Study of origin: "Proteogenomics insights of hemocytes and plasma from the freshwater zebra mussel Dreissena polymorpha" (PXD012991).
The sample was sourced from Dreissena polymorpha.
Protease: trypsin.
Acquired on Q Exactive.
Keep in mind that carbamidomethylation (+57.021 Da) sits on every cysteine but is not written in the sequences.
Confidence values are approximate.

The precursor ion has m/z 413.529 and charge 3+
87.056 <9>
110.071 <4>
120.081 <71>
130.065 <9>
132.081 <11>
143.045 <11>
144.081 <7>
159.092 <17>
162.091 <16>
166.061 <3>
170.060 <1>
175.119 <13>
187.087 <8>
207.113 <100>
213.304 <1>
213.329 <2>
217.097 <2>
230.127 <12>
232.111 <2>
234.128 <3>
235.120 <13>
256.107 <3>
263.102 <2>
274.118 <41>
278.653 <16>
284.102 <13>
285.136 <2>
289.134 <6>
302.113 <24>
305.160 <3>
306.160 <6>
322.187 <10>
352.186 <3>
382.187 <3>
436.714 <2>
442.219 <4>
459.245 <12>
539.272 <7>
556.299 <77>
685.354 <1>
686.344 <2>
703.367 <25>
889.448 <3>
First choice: SFDWFPHFR
Conf.: confident
Alternatives: none found
PTMs: none
Calculated monoisotopic mass: 1237.5669 Da
Share of listed intensity explained: 81%
Backbone bonds with an ion: 6 of 8
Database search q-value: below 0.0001
Measured neutral mass: 1237.565 Da
Order not fixed by the main ion series: S1-D3
Peak annotations: 175.119 is y1 | 322.187 is y2 | 459.245 is y3 | 230.127 is y3++ | 556.299 is y4 | 278.653 is y4++ | 703.367 is y5 | 352.186 is y5++ | 889.448 is y6 | 305.160 is y2-NH3 | 442.219 is y3-NH3 | 539.272 is y4-NH3 | 686.344 is y5-NH3 | 436.714 is y6-NH3++ | 217.097 is b2-H2O | 207.113 is a2 | 235.120 is internal PH | 263.102 is internal FD | 274.118 is internal DW-CO | 285.136 is internal HF | 302.113 is internal DW | 382.187 is internal FPH | 110.071 is imm. H | 120.081 is imm. F | 159.092 is imm. W